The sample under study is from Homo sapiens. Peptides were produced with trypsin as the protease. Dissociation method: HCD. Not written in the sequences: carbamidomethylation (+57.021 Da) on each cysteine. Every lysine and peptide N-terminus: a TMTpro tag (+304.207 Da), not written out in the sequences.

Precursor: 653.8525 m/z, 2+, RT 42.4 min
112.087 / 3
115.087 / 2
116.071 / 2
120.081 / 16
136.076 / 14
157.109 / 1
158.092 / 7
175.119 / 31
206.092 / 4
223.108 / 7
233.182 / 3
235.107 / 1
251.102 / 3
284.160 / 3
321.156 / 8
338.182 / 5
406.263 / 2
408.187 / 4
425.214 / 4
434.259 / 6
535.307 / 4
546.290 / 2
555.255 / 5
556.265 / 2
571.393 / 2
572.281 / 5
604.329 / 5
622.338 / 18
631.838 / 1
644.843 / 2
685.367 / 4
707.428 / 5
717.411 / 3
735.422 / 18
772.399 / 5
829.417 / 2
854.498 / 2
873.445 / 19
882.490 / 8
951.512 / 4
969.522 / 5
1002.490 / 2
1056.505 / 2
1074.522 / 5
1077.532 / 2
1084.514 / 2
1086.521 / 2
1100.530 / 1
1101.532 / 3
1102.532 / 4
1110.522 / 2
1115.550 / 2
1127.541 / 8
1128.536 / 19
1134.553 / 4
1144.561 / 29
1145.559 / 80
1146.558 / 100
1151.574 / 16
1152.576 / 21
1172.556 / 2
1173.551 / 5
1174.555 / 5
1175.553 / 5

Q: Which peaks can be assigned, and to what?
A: {"112.087": "imm R-NH3", "120.081": "imm F", "136.076": "imm Y", "157.109": "y(1)-H2O+", "158.092": "y(1)-NH3+", "175.119": "y(1)+", "321.156": "y(2)-NH3+", "338.182": "y(2)+", "406.263": "a(1)+", "408.187": "y(3)-NH3+", "425.214": "y(3)+", "434.259": "b(1)+", "535.307": "b(2)+", "555.255": "y(4)-NH3+", "572.281": "y(4)+", "604.329": "b(3)-H2O+", "622.338": "b(3)+", "644.843": "prec-H2O++", "685.367": "y(5)+", "707.428": "a(4)+", "717.411": "b(4)-H2O+", "735.422": "b(4)+", "772.399": "y(6)+", "854.498": "a(5)+", "873.445": "y(7)+", "882.490": "b(5)+", "951.512": "b(6)-H2O+", "969.522": "b(6)+"}

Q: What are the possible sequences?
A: ETSIFSYR (almost certain)

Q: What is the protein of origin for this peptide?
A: Hepatocyte growth factor receptor (MET, P08581), residues 732 to 739.